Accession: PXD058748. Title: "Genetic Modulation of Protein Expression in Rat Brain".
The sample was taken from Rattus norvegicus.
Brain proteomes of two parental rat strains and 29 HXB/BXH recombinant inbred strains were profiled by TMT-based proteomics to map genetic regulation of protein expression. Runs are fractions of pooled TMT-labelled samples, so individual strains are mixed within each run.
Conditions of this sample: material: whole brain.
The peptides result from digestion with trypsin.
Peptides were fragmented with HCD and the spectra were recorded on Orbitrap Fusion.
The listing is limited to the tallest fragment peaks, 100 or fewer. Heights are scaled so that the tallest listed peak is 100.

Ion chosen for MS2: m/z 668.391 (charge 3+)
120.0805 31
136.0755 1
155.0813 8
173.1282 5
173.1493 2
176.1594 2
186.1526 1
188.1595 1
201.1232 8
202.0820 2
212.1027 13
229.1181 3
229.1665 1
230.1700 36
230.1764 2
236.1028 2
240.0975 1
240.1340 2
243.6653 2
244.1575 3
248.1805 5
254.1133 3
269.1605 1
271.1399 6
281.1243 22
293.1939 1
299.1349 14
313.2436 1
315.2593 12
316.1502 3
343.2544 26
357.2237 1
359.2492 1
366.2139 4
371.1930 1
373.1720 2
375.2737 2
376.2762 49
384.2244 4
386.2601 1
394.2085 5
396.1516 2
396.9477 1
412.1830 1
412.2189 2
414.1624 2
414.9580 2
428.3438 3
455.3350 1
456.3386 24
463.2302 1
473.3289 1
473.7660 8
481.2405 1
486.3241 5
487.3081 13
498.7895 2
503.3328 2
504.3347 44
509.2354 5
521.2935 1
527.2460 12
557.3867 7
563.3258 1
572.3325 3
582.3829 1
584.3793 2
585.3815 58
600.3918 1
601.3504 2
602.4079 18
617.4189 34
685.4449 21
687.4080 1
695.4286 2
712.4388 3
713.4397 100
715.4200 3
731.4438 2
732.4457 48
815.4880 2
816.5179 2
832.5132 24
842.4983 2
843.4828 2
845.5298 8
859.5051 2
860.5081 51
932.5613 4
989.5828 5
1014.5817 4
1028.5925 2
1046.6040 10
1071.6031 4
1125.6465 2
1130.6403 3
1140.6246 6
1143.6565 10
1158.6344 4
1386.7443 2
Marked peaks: {"imm(F)": 120.0805, "int PG": 155.0813, "int SI-CO": 173.1282, "int SI": 201.1232, "int GGS": 202.0820, "int PGG": 212.1027, "int ID": 229.1181, "whole tag": 230.1700, "y2-NH3²⁺": 244.1575, "int PGGS": 299.1349, "a1": 315.2593, "int SID": 316.1502, "b1": 343.2544, "y1-NH3": 359.2492, "int LEQ": 371.1930, "int GSID": 373.1720, "y1": 376.2762, "int PGGSI": 412.2189, "a2": 428.3438, "b2": 456.3386, "y2-H2O": 486.3241, "y2-NH3": 487.3081, "y2": 504.3347, "int PGGSID": 527.2460, "a3": 557.3867, "y9-H2O²⁺": 563.3258, "y9²⁺": 572.3325, "b3": 585.3815, "y3-NH3": 600.3918, "y3": 617.4189, "a4": 685.4449, "b4-H2O": 695.4286, "b4": 713.4397, "y4-NH3": 715.4200, "y4": 732.4457, "a5": 832.5132, "b5-H2O": 842.4983, "b5-NH3": 843.4828, "y5": 845.5298, "b5": 860.5081, "y6": 932.5613, "y7": 989.5828, "b7": 1014.5817, "y8-H2O": 1028.5925, "y8": 1046.6040, "b8": 1071.6031, "y9-H2O": 1125.6465, "a9": 1130.6403, "b9-H2O": 1140.6246, "y9": 1143.6565, "b9": 1158.6344, "b11": 1386.7443}
Candidate peptides:
1. [TMT6plex]-ILEQFPGGSIDLQK[TMT6plex] (confidence 0.99)
Monoisotopic mass: 2002.1505 Da | Bond coverage: 13 of 13 | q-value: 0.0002 | From protein: Ethylmalonyl-CoA decarboxylase (Echdc1, Q6AYG5) | Protein positions: 38-51 | Species: Rattus norvegicus